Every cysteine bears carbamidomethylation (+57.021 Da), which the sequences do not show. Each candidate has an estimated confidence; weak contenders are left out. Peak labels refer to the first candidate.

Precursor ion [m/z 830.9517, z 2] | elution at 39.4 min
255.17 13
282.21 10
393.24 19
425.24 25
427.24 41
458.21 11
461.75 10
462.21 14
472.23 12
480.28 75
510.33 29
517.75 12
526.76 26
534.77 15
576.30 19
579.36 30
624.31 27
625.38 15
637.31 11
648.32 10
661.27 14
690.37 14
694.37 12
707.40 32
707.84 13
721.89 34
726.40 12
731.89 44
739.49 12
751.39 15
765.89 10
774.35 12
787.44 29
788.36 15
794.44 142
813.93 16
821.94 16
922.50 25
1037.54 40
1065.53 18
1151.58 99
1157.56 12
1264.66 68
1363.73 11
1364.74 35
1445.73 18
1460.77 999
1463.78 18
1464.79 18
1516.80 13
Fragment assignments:
mz,ion
393.24,y(3)
461.75,y(8)²⁺
480.28,y(4)
510.33,b(5)
576.30,y(10)²⁺
624.31,y(11)-NH3²⁺
707.40,y(6)
721.89,y(13)-H2O²⁺
787.44,y(14)²⁺
794.44,y(7)
821.94,parent-H2O²⁺
922.50,y(8)
1065.53,b(10)-NH3
1151.58,y(10)
1264.66,y(11)
1363.73,y(12)
1460.77,y(13)
First choice: SLPVIDNQSQVSFVK (prob. 0.99)
Formula: C74H121N19O24
Backbone bonds with an ion: 10 of 14
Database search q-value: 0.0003
Protein: Dihydroorotase (SAMN05444388_105193, A0A1M5P0L5)
Taxon: Flavobacterium johnsoniae

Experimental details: In terms of species, the sample is from Flavobacterium johnsoniae. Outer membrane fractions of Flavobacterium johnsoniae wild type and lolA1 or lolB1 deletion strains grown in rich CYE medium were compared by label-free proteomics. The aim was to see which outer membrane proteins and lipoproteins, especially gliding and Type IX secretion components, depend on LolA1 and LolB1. The proteins underwent trypsin digestion. The instrument in this experiment was timsTOF Pro.